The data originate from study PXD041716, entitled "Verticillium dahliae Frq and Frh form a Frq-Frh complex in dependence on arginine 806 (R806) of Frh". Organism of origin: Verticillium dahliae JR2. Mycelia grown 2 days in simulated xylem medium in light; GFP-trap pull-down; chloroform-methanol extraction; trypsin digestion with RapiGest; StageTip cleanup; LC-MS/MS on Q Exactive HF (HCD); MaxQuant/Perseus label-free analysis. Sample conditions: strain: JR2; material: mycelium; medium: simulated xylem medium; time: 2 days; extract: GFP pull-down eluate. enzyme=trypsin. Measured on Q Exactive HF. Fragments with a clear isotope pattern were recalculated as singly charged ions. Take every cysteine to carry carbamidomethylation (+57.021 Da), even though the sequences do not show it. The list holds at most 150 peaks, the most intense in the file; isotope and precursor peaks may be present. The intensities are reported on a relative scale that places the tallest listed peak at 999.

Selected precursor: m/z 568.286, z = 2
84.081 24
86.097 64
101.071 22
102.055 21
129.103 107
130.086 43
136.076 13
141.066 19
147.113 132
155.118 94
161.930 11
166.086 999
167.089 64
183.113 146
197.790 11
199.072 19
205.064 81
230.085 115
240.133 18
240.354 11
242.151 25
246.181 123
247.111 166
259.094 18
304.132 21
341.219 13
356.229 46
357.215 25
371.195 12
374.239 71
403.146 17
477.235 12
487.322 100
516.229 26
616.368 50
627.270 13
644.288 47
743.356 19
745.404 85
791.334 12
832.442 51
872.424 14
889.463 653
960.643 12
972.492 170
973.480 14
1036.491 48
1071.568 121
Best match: VM(ox)GSEELQVK 99%
Modified residues: oxidation on M2
Chemical formula: C47H82N12O18S
Calculated monoisotopic mass: 1134.5591 Da
Share of listed intensity explained: 59%
Backbone bonds with an ion: 9 of 9
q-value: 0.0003
Precursor neutral mass: 1134.557 Da
Peaks accounted for:
84.081	imm(K-NH3)
86.097	imm(L/I)
101.071	imm(Q)
102.055	imm(E)
129.103	y1-H2O
130.086	y1-NH3
147.113	y1
183.113	b2-CH4SO
205.064	int M(ox)G
240.133	b3-CH4SO
242.151	int LQ
246.181	y2
247.111	b2
259.094	int EE
304.132	b3
341.219	int LQV
356.229	y3-H2O
357.215	y3-NH3
371.195	int ELQ
374.239	y3
403.146	int GSEE
487.322	y4
616.368	y5
745.404	y6
832.442	y7
889.463	y8
972.492	y9-CH4SO
1036.491	y9